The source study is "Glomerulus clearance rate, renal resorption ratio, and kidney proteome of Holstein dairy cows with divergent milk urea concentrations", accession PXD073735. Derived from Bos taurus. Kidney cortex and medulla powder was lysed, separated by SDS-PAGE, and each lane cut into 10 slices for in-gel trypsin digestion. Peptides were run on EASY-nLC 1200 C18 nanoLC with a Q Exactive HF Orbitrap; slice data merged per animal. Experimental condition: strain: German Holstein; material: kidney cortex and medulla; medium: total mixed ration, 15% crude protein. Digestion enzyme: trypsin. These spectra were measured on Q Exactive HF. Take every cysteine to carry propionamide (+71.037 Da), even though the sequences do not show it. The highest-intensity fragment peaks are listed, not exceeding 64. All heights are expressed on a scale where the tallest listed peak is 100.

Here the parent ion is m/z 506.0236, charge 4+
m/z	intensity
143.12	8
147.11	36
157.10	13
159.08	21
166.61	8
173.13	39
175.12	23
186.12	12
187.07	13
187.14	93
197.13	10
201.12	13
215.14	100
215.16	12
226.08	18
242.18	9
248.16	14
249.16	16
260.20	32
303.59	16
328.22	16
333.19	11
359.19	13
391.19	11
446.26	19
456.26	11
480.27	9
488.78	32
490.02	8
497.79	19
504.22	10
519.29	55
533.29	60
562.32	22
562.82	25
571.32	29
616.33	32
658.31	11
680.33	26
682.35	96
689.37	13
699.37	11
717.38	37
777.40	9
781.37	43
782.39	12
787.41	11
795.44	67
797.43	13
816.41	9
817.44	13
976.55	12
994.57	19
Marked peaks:
  147.11 y1
  242.18 b2
  260.20 y2
  359.19 y7-CH4SO++
  391.19 y7++
  446.26 y4
  488.78 b9-H2O++
  497.79 b9++
  533.29 y5
  562.32 b10-H2O++
  562.82 b10-NH3++
  571.32 b10++
  616.33 y6-CH4SO
  680.33 y6
  717.38 y7-CH4SO
  781.37 y7
  976.55 b9-H2O
  994.57 b9
Best candidate: IKNVHSTLTFVTM(ox)SGELK [firm]
Molecular formula: C89H149N23O28S
Calculated monoisotopic mass: 2020.0663 Da
Intensity explained: 37%
Source protein: Phenazine biosynthesis-like domain-containing protein (PBLD, Q2HJF4)
Protein's organism: Bos taurus
Order taken from the database: I1-K2, N3-T9, G15-E16